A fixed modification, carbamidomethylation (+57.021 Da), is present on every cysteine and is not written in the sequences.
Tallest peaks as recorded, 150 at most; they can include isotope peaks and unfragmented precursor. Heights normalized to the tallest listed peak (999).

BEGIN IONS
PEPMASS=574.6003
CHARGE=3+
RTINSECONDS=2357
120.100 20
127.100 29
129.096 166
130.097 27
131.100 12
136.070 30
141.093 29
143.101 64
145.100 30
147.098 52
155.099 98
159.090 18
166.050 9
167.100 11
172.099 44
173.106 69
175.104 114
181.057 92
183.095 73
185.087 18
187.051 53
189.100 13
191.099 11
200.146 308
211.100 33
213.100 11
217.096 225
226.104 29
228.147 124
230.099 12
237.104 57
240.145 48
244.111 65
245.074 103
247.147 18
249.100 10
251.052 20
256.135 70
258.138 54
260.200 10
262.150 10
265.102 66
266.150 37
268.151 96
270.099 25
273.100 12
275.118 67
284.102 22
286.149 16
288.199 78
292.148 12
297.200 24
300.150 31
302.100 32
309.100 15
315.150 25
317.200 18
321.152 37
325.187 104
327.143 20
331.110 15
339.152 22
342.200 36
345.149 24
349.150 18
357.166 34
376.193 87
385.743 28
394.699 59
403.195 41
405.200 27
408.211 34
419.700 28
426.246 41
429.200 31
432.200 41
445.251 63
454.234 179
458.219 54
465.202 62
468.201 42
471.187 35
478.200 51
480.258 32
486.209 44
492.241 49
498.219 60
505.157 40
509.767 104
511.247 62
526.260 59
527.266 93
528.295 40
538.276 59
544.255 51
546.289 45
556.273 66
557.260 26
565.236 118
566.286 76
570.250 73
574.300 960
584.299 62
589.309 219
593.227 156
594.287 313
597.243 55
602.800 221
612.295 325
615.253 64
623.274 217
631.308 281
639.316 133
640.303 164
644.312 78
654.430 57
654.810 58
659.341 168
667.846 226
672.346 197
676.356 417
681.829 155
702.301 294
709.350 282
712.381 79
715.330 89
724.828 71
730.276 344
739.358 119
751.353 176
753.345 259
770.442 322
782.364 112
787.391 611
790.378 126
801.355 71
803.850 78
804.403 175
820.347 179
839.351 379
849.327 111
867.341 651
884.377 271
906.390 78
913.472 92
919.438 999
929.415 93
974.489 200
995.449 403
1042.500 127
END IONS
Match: DEGPGHHHKPGLGEGTP
Match probability: 75%
Labelled peaks: 867.34 (b8) | 995.45 (b9) | 839.35 (a8) | 730.28 (b7) | 612.30 (y7-18) | 709.35 (y8-18) | 753.35 (b15^2+) | 623.27 (b12-17^2+) | 974.49 (y10-18) | 593.23 (b6) | 739.36 (y15^2+) | 849.33 (b8-18) | 245.07 (b2) | 803.85 (b16^2+) | 724.83 (b14^2+) | 556.27 (y11-18^2+) | 511.25 (internal PGLGEG) | 498.22 (b9^2+) | 302.10 (b3) | 300.15 (internal LGE)

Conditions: The sample was sourced from Homo sapiens. Experimental condition: material: skin tissue, formalin-fixed paraffin-embedded, laser-capture microdissected; clinical group: cutaneous squamous cell carcinoma tumor. The protease here was trypsin. The instrument was LTQ Orbitrap.